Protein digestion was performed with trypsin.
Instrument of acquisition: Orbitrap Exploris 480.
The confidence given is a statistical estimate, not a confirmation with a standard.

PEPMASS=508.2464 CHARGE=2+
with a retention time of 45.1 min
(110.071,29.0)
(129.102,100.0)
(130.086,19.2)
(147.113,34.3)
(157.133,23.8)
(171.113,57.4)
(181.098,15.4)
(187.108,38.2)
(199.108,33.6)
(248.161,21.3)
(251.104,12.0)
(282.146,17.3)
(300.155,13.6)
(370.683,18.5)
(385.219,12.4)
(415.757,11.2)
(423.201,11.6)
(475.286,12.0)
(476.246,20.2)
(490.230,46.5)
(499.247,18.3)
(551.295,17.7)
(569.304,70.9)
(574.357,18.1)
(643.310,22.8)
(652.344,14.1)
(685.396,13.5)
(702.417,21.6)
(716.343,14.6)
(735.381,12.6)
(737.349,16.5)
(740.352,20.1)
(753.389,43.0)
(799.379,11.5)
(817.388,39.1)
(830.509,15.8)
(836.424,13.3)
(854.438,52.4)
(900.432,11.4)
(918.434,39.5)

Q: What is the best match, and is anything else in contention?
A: PTTM[Oxidation]PSHTK
How sure: 0.99
Close rivals: n/a

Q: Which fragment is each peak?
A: 129.102 [y1-H2O]; 569.304 [y5]; 171.113 [a2]; 854.438 [y8-CH4SO]; 753.389 [y7-CH4SO]; 918.434 [y8]; 817.388 [y7]; 147.113 [y1]; 199.108 [b2]; 110.071 [Imm-H]; 248.161 [y2]; 476.246 [parent-CH4SO²⁺]; 130.086 [y1-NH3]; 499.247 [parent-H2O²⁺]; 551.295 [y5-H2O]; 282.146 [b3-H2O]; 181.098 [b2-H2O]; 716.343 [y6]; 652.344 [y6-CH4SO]; 300.155 [b3]; 385.219 [y3]; 423.201 [internal PSHT]; 799.379 [y7-H2O]; 900.432 [y8-H2O]

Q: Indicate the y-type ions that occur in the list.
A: y1, y2, y3, y5, y6, y7 and y8.

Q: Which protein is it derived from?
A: Mitochondrial inner membrane i-AAA protease supercomplex subunit MGR1 (MGR1, P25573), residues 386 to 394.

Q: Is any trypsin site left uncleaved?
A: The peptide contains none.